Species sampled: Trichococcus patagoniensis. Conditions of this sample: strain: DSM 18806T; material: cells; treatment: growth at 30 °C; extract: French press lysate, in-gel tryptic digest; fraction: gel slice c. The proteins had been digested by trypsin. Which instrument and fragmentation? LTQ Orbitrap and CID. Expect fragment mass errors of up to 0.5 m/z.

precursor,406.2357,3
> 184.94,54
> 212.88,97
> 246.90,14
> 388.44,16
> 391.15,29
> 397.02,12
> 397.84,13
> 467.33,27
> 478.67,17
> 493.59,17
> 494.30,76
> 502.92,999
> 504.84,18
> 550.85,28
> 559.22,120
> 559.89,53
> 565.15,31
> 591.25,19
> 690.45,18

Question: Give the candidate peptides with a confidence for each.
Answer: VLADKVSLSER
Probability: 99%

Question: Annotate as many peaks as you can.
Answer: 391.15: y3, 591.25: y5, 467.33: y8 2+, 502.92: y9 2+, 559.22: y10 2+, 212.88: b2, 184.94: a2

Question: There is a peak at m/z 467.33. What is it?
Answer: That's y8 2+ at m/z 467.33, in other words the last 8 residues (DKVSLSER), charge 2+.